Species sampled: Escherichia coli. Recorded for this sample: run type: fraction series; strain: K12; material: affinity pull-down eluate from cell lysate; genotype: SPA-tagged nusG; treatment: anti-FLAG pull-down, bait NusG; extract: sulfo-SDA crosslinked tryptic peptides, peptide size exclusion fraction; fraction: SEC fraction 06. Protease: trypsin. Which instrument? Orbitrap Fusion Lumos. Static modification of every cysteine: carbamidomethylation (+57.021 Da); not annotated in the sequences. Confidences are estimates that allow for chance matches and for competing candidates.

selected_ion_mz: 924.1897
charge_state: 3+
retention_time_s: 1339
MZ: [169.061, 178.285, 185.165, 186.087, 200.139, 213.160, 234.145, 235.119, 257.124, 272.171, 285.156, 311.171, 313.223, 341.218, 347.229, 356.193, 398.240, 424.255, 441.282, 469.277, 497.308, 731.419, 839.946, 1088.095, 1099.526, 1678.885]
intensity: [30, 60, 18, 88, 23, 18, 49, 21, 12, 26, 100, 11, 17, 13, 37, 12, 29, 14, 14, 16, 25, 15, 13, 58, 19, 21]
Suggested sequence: GQVLAKPGTIKPHTKFESEVYILSK (confidence 0.90)
PTMs: none
Formula: C128H208N32O36
Calculated monoisotopic mass: 2769.5429 Da
Cleavages seen: 6 of 24
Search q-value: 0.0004
From protein: Elongation factor Tu (tufA, P0A6N3)
Position in protein: 290-314
Observed mass: 2769.547 Da
Annotation:
b2-NH3	169.061
int VL-CO	185.165
b2	186.087
int AK	200.139
int VL	213.160
y2	234.145
int PH	235.119
b3	285.156
int LAK	313.223
int QVL	341.218
y3	347.229
b4	398.240
a5	441.282
b5	469.277
int PGTIK	497.308